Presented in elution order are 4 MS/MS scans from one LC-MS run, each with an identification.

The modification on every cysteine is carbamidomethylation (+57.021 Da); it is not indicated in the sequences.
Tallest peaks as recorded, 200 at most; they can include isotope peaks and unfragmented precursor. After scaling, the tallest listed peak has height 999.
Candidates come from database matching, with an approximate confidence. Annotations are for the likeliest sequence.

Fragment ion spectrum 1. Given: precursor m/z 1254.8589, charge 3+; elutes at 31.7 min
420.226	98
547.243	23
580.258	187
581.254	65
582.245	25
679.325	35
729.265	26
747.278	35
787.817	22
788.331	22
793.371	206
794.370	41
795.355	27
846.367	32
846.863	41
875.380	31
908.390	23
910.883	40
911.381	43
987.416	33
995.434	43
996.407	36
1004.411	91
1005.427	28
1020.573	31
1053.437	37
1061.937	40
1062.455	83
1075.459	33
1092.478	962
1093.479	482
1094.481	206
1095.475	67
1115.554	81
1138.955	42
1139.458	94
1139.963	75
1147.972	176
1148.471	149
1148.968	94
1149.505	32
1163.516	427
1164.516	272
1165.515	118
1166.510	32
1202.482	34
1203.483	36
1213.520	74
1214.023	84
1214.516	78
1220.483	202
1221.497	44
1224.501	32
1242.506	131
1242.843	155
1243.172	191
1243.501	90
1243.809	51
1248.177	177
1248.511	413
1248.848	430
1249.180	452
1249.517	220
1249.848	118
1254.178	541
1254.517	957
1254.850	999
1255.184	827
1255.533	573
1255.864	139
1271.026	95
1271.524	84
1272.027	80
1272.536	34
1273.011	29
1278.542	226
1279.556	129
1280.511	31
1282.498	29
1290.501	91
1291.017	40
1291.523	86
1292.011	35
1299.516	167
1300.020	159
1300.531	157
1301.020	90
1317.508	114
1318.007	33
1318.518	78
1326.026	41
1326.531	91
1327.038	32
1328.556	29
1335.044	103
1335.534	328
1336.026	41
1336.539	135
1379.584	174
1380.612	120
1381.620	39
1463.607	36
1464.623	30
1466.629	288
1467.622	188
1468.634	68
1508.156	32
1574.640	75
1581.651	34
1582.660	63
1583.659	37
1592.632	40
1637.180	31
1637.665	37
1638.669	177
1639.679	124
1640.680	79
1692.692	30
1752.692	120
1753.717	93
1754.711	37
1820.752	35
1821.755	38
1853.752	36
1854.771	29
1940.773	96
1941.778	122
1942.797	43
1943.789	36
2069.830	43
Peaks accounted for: y3 (420.23), y4 (580.26), y5 (679.33), y6 (793.37), y7 (908.39), y8 (995.43), y9 (1092.48), y10 (1163.52), y11 (1278.54), y12 (1379.58), y13 (1466.63), y14 (1581.65), y15 (1638.67), y16 (1752.69), y17 (1853.75), y18 (1940.77), y19 (2069.83), y22^2 (1213.52), y23^2 (1271.03), y24^2 (1328.56), b7 (747.28), b8 (875.38), b9 (1004.41), b11 (1220.48), b12 (1335.53), b13 (1463.61), b14 (1592.63), b15^2 (846.37), b16 (1820.75), b16^2 (910.88), b19^2 (1061.94), b21^2 (1147.97), b24^2 (1299.52), b25^2 (1335.04), y9-17 (1075.46), b7-18 (729.27), b11-18 (1202.48), b11-17 (1203.48), b12-18 (1317.51), b14-18 (1574.64), b14-18^2 (787.82), b14-17^2 (788.33), b18-17^2 (996.41), b19-17^2 (1053.44), b21-18^2 (1138.96), b21-17^2 (1139.46), b24-18^2 (1290.50), b25-18^2 (1326.03), b25-17^2 (1326.53), b30-17^2 (1582.66), precursor-18^3 (1248.18), precursor^3 (1254.18), y6 iso1 (794.37), b15^2 iso1 (846.86), b16^2 iso1 (911.38), y9 iso1 (1093.48), y9 iso2 (1094.48), y9 iso3 (1095.48), b21-17^2 iso1 (1139.96), b21^2 iso1 (1148.47), b21^2 iso2 (1148.97), y10 iso1 (1164.52), y10 iso2 (1165.52), y10 iso3 (1166.51), y22^2 iso1 (1214.02), y22^2 iso2 (1214.52), precursor-18^3 iso1 (1248.51), precursor-18^3 iso2 (1248.85), precursor-18^3 iso3 (1249.18), precursor^3 iso1 (1254.52), precursor^3 iso2 (1254.85), precursor^3 iso3 (1255.18), y23^2 iso1 (1271.52), y23^2 iso2 (1272.03), y23^2 iso3 (1272.54), y11 iso1 (1279.56), b24^2 iso1 (1300.02), b24^2 iso2 (1300.53), b12-18 iso1 (1318.52), b25-17^2 iso1 (1327.04), b12 iso1 (1336.54), b13 iso1 (1464.62), y13 iso1 (1467.62), y13 iso2 (1468.63), y15 iso1 (1639.68), y15 iso2 (1640.68), b16 iso1 (1821.76), y18 iso1 (1941.78), y18 iso2 (1942.80), y18 iso3 (1943.79)
Candidate sequences:
1. ENGSTEEKETDDKEVESTNGDSTDAPSDNVCCIK via the M+2 peak (confident, 99%)

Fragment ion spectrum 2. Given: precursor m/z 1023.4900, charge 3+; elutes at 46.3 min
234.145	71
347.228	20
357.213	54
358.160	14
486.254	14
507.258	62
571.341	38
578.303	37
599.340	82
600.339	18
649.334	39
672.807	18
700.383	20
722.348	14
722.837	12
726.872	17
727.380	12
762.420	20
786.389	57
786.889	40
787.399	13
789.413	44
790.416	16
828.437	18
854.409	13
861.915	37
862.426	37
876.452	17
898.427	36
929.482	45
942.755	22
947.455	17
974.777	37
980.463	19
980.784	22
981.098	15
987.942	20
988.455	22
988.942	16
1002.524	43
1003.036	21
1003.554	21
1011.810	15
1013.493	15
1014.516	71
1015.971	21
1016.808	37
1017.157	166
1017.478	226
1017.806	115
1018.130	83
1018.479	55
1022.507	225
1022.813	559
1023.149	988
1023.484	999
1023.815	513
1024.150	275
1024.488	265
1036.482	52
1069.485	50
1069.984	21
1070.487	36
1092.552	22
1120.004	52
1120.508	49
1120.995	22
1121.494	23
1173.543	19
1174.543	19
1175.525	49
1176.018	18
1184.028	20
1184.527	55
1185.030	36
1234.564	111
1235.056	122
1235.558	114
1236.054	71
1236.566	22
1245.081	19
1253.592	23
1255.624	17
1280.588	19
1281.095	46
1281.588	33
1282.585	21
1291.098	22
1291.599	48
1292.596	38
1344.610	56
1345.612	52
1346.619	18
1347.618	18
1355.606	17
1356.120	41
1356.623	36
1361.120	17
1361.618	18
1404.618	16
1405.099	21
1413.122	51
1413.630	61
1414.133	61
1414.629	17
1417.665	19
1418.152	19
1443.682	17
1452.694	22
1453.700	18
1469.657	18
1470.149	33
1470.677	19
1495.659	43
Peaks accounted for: y2 (234.15), y3 (347.23), y4 (507.26), y5 (578.30), y6 (649.33), y7 (762.42), y8 (876.45), y9 (1036.48), y10 (1173.54), y12 (1344.61), y12^2 (672.81), y13 (1443.68), y13^2 (722.35), y14^2 (786.39), y17^2 (987.94), y18^2 (1069.49), y19^2 (1120.00), y20^2 (1184.03), y21^2 (1234.56), y22^2 (1291.10), y23^2 (1355.61), y24^2 (1413.12), y25^2 (1469.66), b3 (357.21), b4 (486.25), b5 (599.34), b6 (700.38), b7 (828.44), b8 (929.48), b9 (1092.55), b12 (1495.66), b14^2 (861.92), b16^2 (947.46), b17^2 (1015.97), b21^2 (1245.08), b22^2 (1280.59), y20-17^2 (1175.53), y24-17^2 (1404.62), a5 (571.34), precursor-18^3 (1016.81), precursor-17^3 (1017.16), precursor^3 (1022.81), int(LDE) (358.16), b5 iso1 (600.34), y14^2 iso1 (786.89), precursor^3 iso1 (1023.15), precursor^3 iso2 (1023.48), precursor^3 iso3 (1023.82), y18^2 iso1 (1069.98), y18^2 iso2 (1070.49), y19^2 iso1 (1120.51), y10 iso1 (1174.54), y20-17^2 iso1 (1176.02), y20^2 iso1 (1184.53), y20^2 iso2 (1185.03), y21^2 iso1 (1235.06), y21^2 iso2 (1235.56), y21^2 iso3 (1236.05), b22^2 iso1 (1281.10), b22^2 iso2 (1281.59), y22^2 iso1 (1291.60), y12 iso1 (1345.61), y12 iso2 (1346.62), y12 iso3 (1347.62), y24^2 iso1 (1413.63), y24^2 iso2 (1414.13), y24^2 iso3 (1414.63), y25^2 iso1 (1470.15)
Candidate sequences:
1. KLDEITQTYCQDKVGNHCNLAACLSK via the M+2 peak (confident, 99%)

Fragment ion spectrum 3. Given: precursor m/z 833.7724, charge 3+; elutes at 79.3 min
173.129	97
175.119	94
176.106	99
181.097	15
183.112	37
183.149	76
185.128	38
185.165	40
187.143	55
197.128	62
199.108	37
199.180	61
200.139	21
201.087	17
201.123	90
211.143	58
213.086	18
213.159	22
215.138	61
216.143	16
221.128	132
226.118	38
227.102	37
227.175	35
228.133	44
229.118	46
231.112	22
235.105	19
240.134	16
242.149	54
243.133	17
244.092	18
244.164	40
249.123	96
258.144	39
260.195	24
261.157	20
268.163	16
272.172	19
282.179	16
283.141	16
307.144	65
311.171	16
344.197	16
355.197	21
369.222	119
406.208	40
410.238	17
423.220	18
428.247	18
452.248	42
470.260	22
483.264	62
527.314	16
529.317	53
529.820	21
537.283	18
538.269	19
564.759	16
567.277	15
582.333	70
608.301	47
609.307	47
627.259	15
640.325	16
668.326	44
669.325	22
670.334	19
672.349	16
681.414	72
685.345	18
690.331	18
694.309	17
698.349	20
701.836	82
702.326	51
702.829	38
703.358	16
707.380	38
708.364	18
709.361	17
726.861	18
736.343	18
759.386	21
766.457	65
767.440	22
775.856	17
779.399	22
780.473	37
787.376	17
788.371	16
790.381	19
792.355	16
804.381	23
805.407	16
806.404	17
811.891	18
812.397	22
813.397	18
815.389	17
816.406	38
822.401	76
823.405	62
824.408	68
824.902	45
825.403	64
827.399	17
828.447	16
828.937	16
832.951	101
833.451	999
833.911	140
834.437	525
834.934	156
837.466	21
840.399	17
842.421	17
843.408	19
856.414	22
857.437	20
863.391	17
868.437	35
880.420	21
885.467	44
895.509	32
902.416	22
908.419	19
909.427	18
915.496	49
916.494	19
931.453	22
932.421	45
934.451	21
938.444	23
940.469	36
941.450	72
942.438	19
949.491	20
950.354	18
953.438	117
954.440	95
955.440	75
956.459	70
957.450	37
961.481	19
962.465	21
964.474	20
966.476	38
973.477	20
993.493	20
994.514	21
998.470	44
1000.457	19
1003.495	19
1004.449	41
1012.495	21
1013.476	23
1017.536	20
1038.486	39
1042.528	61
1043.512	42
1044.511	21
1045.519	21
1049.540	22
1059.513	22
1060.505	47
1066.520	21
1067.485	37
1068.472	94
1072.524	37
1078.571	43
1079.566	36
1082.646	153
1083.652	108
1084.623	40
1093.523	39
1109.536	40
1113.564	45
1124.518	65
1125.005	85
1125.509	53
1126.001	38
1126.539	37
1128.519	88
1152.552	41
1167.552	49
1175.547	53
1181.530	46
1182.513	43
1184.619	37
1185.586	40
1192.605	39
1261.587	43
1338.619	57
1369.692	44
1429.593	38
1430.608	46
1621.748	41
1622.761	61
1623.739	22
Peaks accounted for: y1 (175.12), y2 (272.17), y3 (369.22), y4 (483.26), y5 (582.33), y6 (681.41), y7 (780.47), y8 (895.51), y9 (1042.53), y10 (1113.56), y11 (1184.62), y13 (1369.69), y13^2 (685.35), b2 (201.12), b9 (931.45), b2-18 (183.11), b8-18 (812.40), b10-18 (1012.50), a2 (173.13), b8-18 iso1 (813.40)
Candidate sequences:
1. SISATLCPTVVGQAAM[+15.9949]DVVVNPPR via the M+1 peak (fairly confident, 90%)

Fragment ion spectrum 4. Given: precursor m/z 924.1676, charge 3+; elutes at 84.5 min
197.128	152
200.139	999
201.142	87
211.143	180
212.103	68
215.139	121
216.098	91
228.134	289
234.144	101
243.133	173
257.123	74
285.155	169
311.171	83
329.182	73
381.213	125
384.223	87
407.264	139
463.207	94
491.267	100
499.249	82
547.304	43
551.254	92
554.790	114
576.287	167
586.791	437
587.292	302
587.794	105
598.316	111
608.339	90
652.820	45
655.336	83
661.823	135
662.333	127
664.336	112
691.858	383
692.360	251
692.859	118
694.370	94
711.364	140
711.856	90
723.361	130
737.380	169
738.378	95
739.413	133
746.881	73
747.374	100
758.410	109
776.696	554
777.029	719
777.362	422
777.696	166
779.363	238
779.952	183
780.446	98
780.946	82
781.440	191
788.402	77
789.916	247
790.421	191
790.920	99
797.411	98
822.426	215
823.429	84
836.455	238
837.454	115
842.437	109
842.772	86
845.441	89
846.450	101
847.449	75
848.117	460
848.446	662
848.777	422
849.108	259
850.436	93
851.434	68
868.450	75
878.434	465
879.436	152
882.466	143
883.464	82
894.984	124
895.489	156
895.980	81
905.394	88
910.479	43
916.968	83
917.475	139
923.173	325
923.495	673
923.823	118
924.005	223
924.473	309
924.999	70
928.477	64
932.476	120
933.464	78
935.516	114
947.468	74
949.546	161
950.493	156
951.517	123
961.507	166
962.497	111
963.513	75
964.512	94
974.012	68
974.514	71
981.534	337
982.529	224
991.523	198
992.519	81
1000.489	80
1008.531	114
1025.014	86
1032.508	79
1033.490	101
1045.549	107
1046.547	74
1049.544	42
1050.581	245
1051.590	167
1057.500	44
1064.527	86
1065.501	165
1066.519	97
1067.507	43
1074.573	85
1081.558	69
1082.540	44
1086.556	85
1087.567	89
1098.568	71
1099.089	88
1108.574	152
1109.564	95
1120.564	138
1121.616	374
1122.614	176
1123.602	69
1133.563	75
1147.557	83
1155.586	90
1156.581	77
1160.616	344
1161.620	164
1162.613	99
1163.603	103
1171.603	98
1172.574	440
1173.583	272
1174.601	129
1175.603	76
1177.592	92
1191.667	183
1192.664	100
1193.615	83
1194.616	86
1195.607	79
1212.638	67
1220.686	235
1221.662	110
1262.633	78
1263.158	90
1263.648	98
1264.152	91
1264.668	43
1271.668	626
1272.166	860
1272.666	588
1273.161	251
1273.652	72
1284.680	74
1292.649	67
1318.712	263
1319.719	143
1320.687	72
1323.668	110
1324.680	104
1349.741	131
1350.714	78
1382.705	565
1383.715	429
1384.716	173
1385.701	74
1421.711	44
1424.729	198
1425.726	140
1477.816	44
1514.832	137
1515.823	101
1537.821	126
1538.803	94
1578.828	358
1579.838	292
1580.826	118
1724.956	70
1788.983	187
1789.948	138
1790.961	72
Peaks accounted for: y2 (234.14), y3 (381.21), y5 (608.34), y6 (737.38), y7 (836.46), y9 (1050.58), y10 (1121.62), y11 (1220.69), y13 (1477.82), y13^2 (739.41), y23^2 (1271.67), y23^3 (848.12), b2 (228.13), b6 (576.29), b10 (1049.54), b20^2 (1081.56), y23-17^2 (1263.16), b9-18 (932.48), b9-17 (933.46), b19-17^2 (1008.53), a2 (200.14), precursor^3 (923.82), int(PGG) (212.10), int(PGGHN) (463.21), a2 iso1 (201.14), y6 iso1 (738.38), y7 iso1 (837.45), y23^3 iso1 (848.45), y23^3 iso2 (848.78), y23^3 iso3 (849.11), y9 iso1 (1051.59), y10 iso1 (1122.61), y23^2 iso1 (1272.17), y23^2 iso2 (1272.67), y23^2 iso3 (1273.16)
Candidate sequences:
1. NIPGGHNLFVQDKEVATLVENLFSK via the M+1 peak (fairly confident, 90%)

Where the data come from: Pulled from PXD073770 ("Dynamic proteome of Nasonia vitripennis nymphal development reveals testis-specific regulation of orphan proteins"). Material from Nasonia vitripennis was analysed. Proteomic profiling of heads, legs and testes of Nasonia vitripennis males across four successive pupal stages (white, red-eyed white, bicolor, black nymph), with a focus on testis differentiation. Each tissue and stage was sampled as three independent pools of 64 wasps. Enzymatic digestion was performed using trypsin. Instrument = Q Exactive HF.